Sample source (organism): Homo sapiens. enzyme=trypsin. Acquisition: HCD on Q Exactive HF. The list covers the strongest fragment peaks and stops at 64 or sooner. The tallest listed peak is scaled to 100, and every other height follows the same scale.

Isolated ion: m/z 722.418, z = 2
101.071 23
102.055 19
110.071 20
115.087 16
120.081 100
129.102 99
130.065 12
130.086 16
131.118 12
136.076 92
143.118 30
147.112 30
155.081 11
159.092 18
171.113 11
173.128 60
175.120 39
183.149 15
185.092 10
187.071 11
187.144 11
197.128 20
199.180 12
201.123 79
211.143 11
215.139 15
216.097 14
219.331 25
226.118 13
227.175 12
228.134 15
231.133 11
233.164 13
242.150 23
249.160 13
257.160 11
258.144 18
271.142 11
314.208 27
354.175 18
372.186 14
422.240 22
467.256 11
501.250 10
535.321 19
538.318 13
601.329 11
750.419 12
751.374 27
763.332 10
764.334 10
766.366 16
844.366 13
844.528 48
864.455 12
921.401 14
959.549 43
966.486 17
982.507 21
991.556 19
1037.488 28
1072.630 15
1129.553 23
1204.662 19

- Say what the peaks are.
  - imm(Q), 101.071
- imm(F), 120.081
- a(2), 129.102
- y(1)-NH3, 130.086
- y(1), 147.112
- y(2)-H2O, 257.160
- y(2)-NH3, 258.144
- b(3), 271.142
- b(4)-H2O, 354.175
- b(4), 372.186
- y(3), 422.240
- b(5)-H2O, 467.256
- y(4), 535.321
- y(7), 844.528
- y(8), 959.549
- y(9), 1072.630

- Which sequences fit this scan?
  VGNTIDPVILFQK
Chance of being right: 0.99

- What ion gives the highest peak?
  Ion imm(F) is the peak at m/z 120.081: the immonium ion of phenylalanine.

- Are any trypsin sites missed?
  Zero.